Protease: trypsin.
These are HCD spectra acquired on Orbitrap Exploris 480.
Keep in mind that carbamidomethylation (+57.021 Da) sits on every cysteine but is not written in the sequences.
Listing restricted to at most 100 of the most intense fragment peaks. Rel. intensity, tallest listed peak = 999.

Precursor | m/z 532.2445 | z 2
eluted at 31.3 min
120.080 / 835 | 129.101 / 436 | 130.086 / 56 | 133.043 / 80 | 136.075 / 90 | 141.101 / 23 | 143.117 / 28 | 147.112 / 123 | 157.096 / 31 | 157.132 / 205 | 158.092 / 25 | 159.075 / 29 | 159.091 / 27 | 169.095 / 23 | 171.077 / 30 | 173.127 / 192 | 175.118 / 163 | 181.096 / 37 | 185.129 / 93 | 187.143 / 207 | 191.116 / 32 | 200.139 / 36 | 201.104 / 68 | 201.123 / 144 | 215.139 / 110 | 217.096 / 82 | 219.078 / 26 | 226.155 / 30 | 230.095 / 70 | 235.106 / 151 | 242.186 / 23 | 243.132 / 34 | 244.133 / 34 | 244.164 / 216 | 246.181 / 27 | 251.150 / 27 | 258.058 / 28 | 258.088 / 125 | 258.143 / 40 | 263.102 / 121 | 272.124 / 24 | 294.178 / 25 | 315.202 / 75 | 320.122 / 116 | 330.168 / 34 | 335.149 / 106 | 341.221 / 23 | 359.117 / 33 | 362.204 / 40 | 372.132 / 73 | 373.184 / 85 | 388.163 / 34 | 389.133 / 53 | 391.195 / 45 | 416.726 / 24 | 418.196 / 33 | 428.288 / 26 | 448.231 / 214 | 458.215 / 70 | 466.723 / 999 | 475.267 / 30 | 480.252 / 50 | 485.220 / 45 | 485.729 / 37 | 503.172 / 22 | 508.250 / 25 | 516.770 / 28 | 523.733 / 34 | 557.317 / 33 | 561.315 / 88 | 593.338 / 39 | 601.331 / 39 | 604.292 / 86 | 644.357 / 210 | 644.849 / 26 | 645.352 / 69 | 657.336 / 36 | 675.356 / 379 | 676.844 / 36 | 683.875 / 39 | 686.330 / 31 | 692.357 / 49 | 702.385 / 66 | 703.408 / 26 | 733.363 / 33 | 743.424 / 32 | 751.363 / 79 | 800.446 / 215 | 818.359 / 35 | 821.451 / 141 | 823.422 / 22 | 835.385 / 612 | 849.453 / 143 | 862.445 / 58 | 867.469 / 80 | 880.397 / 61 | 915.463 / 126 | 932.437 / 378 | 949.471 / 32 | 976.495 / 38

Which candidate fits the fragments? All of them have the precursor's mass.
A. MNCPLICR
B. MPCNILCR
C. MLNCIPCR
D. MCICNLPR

The answer is B. A count of matched b and y ions gives 7 for A, 11 for B, 4 for C and 4 for D.

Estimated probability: 0.99
Matched peaks:
| m/z | ion |
|---|---|
| 133.043 | imm(C(cam)) |
| 158.092 | y1-17 |
| 175.118 | y1 |
| 201.104 | a2 |
| 335.149 | y2 |
| 372.132 | internal PCN |
| 388.163 | internal CNI |
| 389.133 | b3 |
| 418.196 | y6^2+ |
| 448.231 | y3 |
| 458.215 | y7-17^2+ |
| 466.723 | y7^2+ |
| 503.172 | b4 |
| 523.733 | p-17^2+ |
| 561.315 | y4 |
| 675.356 | y5 |
| 818.359 | y6-17 |
| 835.385 | y6 |
| 932.437 | y7 |